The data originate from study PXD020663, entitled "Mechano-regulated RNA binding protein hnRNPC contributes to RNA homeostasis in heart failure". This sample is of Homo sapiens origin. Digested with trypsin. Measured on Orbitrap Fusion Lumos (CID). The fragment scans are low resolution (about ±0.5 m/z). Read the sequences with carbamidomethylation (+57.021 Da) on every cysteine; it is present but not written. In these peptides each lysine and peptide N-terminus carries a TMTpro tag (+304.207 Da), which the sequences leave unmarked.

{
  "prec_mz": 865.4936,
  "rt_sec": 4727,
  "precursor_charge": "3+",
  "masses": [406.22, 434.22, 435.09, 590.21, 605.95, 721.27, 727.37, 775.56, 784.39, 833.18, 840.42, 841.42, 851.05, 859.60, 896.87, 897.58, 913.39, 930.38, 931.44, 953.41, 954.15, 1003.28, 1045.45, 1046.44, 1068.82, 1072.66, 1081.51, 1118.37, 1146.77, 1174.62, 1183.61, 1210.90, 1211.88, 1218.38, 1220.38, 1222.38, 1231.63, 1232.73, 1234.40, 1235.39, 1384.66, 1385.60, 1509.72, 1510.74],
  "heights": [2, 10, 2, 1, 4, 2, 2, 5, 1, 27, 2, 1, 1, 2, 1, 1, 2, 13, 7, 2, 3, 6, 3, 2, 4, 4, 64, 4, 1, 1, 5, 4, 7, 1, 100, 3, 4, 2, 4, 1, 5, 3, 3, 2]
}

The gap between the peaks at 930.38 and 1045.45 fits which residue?
gap=115.07; residue=aspartate (D); residue mass=115.03

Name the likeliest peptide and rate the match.
* EPPVLITRPLEDQLVMVGQR [firm, 99%]

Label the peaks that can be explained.
590.21: y5, 930.38: y8, 1045.45: y9, 1174.62: y10, 1384.66: y12, 1081.51: y19++, 721.27: y19+++, 434.22: b1, 727.37: b4, 840.42: b5, 605.95: b8++, 775.56: b11++, 833.18: b12++, 1003.28: b15++, 1068.82: b16++, 1118.37: b17++, 406.22: a1, 435.09: b1 13C, 841.42: b5 13C, 931.44: y8 13C, 1046.44: y9 13C, 1385.60: y12 13C

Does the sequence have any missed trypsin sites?
The peptide contains none.

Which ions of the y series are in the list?
y5, y8, y9, y10, y12 and y19.

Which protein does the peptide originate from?
Myosin-binding protein C, cardiac-type (MYBPC3, Q14896), residues 451 to 470.